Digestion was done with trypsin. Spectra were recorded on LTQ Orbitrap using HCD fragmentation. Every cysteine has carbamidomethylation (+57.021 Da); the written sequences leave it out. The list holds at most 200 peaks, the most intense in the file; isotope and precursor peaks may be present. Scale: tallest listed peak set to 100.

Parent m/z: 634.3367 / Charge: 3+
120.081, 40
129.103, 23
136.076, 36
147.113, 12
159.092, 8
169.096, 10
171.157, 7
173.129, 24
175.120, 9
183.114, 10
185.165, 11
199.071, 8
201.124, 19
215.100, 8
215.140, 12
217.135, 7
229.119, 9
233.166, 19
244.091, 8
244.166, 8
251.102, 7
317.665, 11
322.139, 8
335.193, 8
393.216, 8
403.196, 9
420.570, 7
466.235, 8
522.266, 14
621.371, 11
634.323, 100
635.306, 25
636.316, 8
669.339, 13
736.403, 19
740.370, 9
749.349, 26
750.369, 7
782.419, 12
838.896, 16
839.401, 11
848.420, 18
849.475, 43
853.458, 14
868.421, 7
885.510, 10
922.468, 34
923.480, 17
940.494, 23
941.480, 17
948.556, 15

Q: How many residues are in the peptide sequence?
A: The peptide has 18 residues.

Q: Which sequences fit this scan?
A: IFAAHEIASIVDPAMSTK (99%)

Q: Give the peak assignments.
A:
| m/z | ion |
|---|---|
| 147.11 | y1 |
| 335.19 | y3 |
| 466.24 | y4 |
| 317.67 | y6²⁺ |
| 749.35 | y7 |
| 848.42 | y8 |
| 669.34 | b6 |
| 782.42 | b7 |
| 853.46 | b8 |
| 940.49 | b9 |
| 129.10 | y1-H2O |
| 159.09 | y3-H2O²⁺ |
| 233.17 | a2 |
| 120.08 | immonium F |

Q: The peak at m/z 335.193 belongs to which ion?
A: The peak at m/z 335.193 comes from y3, that is, the last 3 residues (STK), charge 1+.

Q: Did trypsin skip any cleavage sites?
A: No missed cleavages.

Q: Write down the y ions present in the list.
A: y1, y3, y4, y6, y7 and y8.